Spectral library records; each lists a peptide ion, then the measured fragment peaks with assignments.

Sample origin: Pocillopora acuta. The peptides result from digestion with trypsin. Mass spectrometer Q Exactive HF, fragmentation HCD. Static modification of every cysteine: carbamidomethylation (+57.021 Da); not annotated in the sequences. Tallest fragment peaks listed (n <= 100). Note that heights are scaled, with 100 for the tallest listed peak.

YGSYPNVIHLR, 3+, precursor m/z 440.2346
101.0715; 5% / 102.0552; 5% / 103.0548; 2% / 110.0716; 22% (imm. H) / 115.0868; 4% / 119.0493; 5% / 120.0809; 100% / 120.0910; 3% / 129.1024; 24% / 130.0866; 9% /
136.0757; 99% (imm. Y) / 143.1184; 2% / 147.0441; 5% / 147.1126; 12% / 148.0755; 3% / 155.0810; 3% / 169.0974; 2% / 171.1125; 2% / 173.1284; 7% / 175.1186; 13% (y_1+) /
177.1023; 4% / 183.1124; 2% / 185.1653; 2% / 186.1242; 2% / 187.1079; 4% / 187.1439; 2% / 193.0972; 5% (a_2+) / 197.1286; 2% / 199.1801; 2% / 201.1237; 3% /
205.0970; 3% / 212.1004; 8% / 212.1221; 2% / 213.1347; 2% (y_3++) / 214.1181; 2% / 215.1400; 2% / 217.1342; 5% / 221.0912; 6% (b_2+) / 223.1073; 9% / 223.1549; 2% /
225.0989; 2% / 242.1133; 3% / 245.1279; 4% / 251.0712; 2% / 251.1024; 2% / 251.1494; 6% / 253.0932; 4% / 262.1184; 3% / 263.1395; 2% / 272.6115; 5% /
276.1712; 2% / 286.6083; 8% / 288.2027; 4% (y_2+) / 290.1140; 5% (b_3-H2O+) / 294.1811; 4% / 303.2134; 2% / 304.1218; 6% / 308.1243; 3% (b_3+) / 311.1710; 4% (int PNV) / 314.1494; 2% /
316.6732; 12% / 368.1192; 6% / 391.2337; 16% / 397.1455; 9% / 410.2184; 2% / 416.2490; 3% (y_7-NH3++) / 424.7585; 24% (y_7++) / 425.1395; 16% / 425.2604; 26% (y_3+) / 448.2511; 2% /
451.2442; 2% / 458.2354; 2% / 460.2560; 2% / 478.2654; 4% / 486.2331; 3% / 504.2434; 2% / 506.2897; 3% (y_8++) / 510.2306; 9% / 516.2943; 3% / 527.1868; 2% /
535.2842; 6% / 538.2275; 9% / 538.3453; 15% (y_4+) / 544.2144; 18% / 554.1966; 3% / 572.2094; 26% / 585.2762; 9% / 585.7859; 5% / 614.3301; 7% / 632.2199; 2% /
632.3400; 50% / 637.4115; 8% (y_5+) / 657.2946; 2% / 685.2855; 3% / 687.4504; 2% / 745.4170; 4% / 751.4594; 10% (y_6+) / 762.4219; 3% / 779.3354; 2% / 848.5088; 25% (y_7+)
Conf.: firm

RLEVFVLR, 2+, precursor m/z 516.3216
72.0814; 47% (imm. V) / 74.0607; 4% / 84.0450; 8% (imm. E-H2O) / 84.0813; 18% / 86.0969; 100% (imm. L/I) / 87.0558; 4% / 88.0398; 6% / 101.0714; 5% / 102.0553; 8% (imm. E) / 104.0531; 3% /
110.0715; 14% / 112.0872; 4% (imm. R-NH3) / 115.0866; 3% / 116.0706; 4% / 120.0809; 46% (imm. F) / 122.0810; 2% / 129.0665; 2% / 129.1023; 35% / 130.0864; 8% / 136.0757; 37% /
141.1023; 3% / 143.1178; 7% / 147.1127; 13% / 155.0818; 2% / 157.1090; 3% (y_1-H2O+) / 157.1332; 2% / 158.0922; 4% (y_1-NH3+) / 159.0766; 3% / 159.0924; 3% / 159.1134; 2% /
169.0973; 3% / 169.1335; 4% / 171.1128; 4% / 173.1283; 5% / 175.1189; 30% (y_1+) / 177.1022; 2% / 183.1129; 4% / 183.1489; 5% / 185.1646; 4% (int VL-CO) / 186.1235; 12% /
187.0714; 4% / 187.1081; 3% / 187.1438; 3% / 197.1287; 4% / 199.1803; 6% / 200.1381; 2% / 201.1232; 9% (int EV-CO) / 207.1127; 2% / 211.1434; 3% / 212.1405; 2% /
213.1602; 2% (int VL) / 214.1185; 4% / 215.1390; 5% (int LE-CO) / 217.1360; 5% / 229.1196; 2% (int EV) / 233.1295; 3% / 235.1068; 3% / 240.1352; 2% / 243.1326; 2% (int LE) / 244.1665; 2% /
245.1296; 3% / 249.1596; 9% / 251.0679; 3% / 255.1450; 10% / 260.1956; 2% / 271.1759; 4% (y_2-NH3+) / 272.1712; 6% / 288.2011; 2% (y_2+) / 294.1810; 2% / 343.2343; 5% /
374.2132; 2% / 399.2330; 2% (b_3+) / 459.2635; 3% / 498.3034; 2% (b_4+) / 499.2676; 3% / 507.8091; 19% (parent-NH3++) / 521.2844; 3% / 522.2987; 2% / 536.2838; 3% / 575.3186; 3% /
611.3148; 6% / 618.3596; 2% / 636.3080; 6% / 645.3740; 5% (b_5+) / 657.4006; 3% / 704.3588; 5% / 716.4548; 2% / 727.4107; 2% (b_6-NH3+) / 735.4429; 3% / 744.4404; 8% (b_6+) /
762.4500; 3% (y_6+) / 791.4642; 3% / 793.4180; 2% / 817.4412; 8% / 820.4630; 3% / 829.5314; 3% (a_7+) / 857.5236; 4% (b_7+) / 875.5346; 5% (y_7+) / 876.5524; 2% / 972.5897; 3%
Conf.: firm

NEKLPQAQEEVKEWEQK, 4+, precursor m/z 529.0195
147.1127; 61% (y_1+) / 157.1334; 13% / 159.0915; 19% (imm. W) / 173.1281; 20% / 175.1189; 54% / 183.0770; 12% / 185.1642; 18% / 199.0707; 14% / 200.1026; 19% / 201.1230; 21% /
213.0861; 15% / 215.1382; 15% / 216.0975; 21% (a_2+) / 226.0807; 13% (b_2-H2O+) / 226.1186; 40% / 240.1340; 27% / 241.0815; 17% / 242.1856; 28% / 244.0928; 16% (b_2+) / 244.1653; 13% /
251.0678; 19% / 256.1653; 15% / 257.1605; 19% (y_2-H2O+) / 257.1955; 13% / 258.1446; 31% (y_2-NH3+) / 260.1967; 17% / 267.1087; 14% / 268.1295; 13% / 275.1706; 23% (y_2+) / 288.2026; 69% /
297.1547; 22% (int PQA) / 304.0947; 18% / 338.1346; 29% / 355.1591; 38% (b_3-NH3+) / 371.2275; 25% (int EKL) / 386.2030; 17% (y_3-H2O+) / 401.2865; 39% / 402.2702; 41% / 425.2148; 12% (int PQAQ) / 451.2231; 13% /
468.2432; 36% (b_4-NH3+) / 473.7543; 28% (y_7++) / 474.2487; 25% / 474.5752; 14% / 485.2706; 41% (b_4+) / 488.3204; 41% / 495.5787; 14% / 515.3553; 45% / 518.3163; 17% / 532.3135; 22% /
538.2614; 30% / 543.6017; 35% (y_13+++) / 579.7294; 13% / 581.8486; 17% / 582.3334; 16% / 582.7766; 17% / 585.3400; 28% / 590.2901; 31% (y_4+) / 593.7902; 22% (y_9-H2O++) / 598.3269; 18% /
602.3640; 68% / 602.7927; 39% (y_9++) / 603.2850; 17% / 619.3178; 18% / 624.3279; 13% / 628.4379; 19% / 631.3802; 16% / 636.2717; 100% / 657.8154; 20% (y_10-H2O++) / 658.3107; 58% (y_10-NH3++) /
666.8223; 22% (y_10++) / 677.3721; 14% / 678.8193; 24% / 684.8204; 22% / 692.8118; 22% / 693.3246; 21% / 696.3630; 13% / 701.3239; 18% (y_5-H2O+) / 702.3443; 82% (y_11++) / 711.3698; 13% /
714.3761; 13% / 719.3361; 43% (y_5+) / 742.8631; 24% / 749.3484; 18% / 757.3404; 22% / 757.8569; 35% (y_12-NH3++) / 781.4058; 12% / 797.3768; 28% / 799.3965; 17% / 806.3862; 18% (y_13-NH3++) /
814.8994; 58% (y_13++) / 847.4348; 42% (y_6+) / 848.4278; 18% / 871.4430; 14% (y_14++) / 945.4283; 12% / 946.4966; 23% (y_7+) / 1012.3234; 14% / 1030.3555; 32% / 1075.5393; 16% (y_8+) / 1204.5765; 20% (y_9+)
Conf.: firm

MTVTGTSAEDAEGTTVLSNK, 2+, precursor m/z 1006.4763
144.0650; 13% / 147.1123; 20% (y_1+) / 153.0544; 21% / 160.0786; 14% / 168.0652; 35% / 169.0970; 12% / 173.1277; 21% (int TV-CO) / 175.1192; 19% / 186.0757; 26% / 197.1277; 10% /
201.1237; 33% (int TV) / 204.0866; 100% / 215.0846; 51% (b_2-H2O+) / 226.1173; 13% / 233.0949; 37% (b_2+) / 240.1346; 17% (int VTG-H2O) / 242.1129; 20% / 258.1433; 12% (int VTG) / 261.1551; 17% (y_2+) / 270.1457; 9% /
284.1604; 11% (int TVT-H2O) / 302.1700; 10% (int TVT) / 304.1231; 37% / 314.1532; 61% (b_3-H2O+) / 329.1813; 11% / 331.1586; 8% (y_3-NH3+) / 332.1618; 15% (b_3+) / 341.1821; 9% / 348.1879; 64% (y_3+) / 366.1373; 9% /
373.1568; 11% / 383.1881; 9% / 433.2109; 20% (b_4+) / 461.2707; 68% (y_4+) / 547.2807; 9% / 555.2590; 18% / 557.2130; 9% / 560.3372; 16% (y_5+) / 573.2703; 13% (b_6-H2O+) / 615.2902; 10% /
661.2702; 12% / 661.3859; 27% (y_6+) / 662.2650; 8% / 697.2668; 11% / 732.3677; 11% / 762.4337; 11% (y_7+) / 789.8647; 8% / 803.3467; 9% / 805.3791; 9% / 819.4578; 61% (y_8+) /
820.4483; 26% / 844.3347; 12% / 862.3583; 10% / 863.3959; 11% / 870.3928; 9% / 881.9252; 10% (y_18-NH3++) / 890.4240; 12% (y_18++) / 898.4146; 9% / 906.9081; 20% / 935.4385; 9% /
943.4065; 11% / 948.4894; 35% (y_9+) / 949.5096; 15% / 959.4637; 19% / 961.4273; 10% / 973.4395; 12% / 997.4506; 9% / 997.9552; 15% (parent-NH3++) / 1019.5347; 45% (y_10+) / 1020.5161; 23% /
1027.5262; 10% / 1036.5472; 10% / 1061.4912; 12% / 1073.5170; 9% / 1097.4973; 10% / 1098.4745; 11% / 1104.4852; 11% / 1134.5625; 66% (y_11+) / 1157.5330; 11% / 1175.5204; 10% /
1192.5095; 10% / 1200.5499; 11% / 1201.0680; 15% / 1218.5861; 16% / 1219.5746; 13% / 1245.5751; 17% / 1263.6002; 58% (y_12+) / 1300.5443; 11% / 1334.6423; 67% (y_13+) / 1363.5453; 11% /
1421.6799; 73% (y_14+) / 1460.7512; 17% / 1461.7574; 29% / 1491.6903; 17% / 1522.7179; 31% (y_15+) / 1562.7224; 13% (y_16-NH3+) / 1578.7087; 22% / 1579.7361; 76% (y_16+) / 1662.7548; 10% / 1680.7655; 26%
Conf.: firm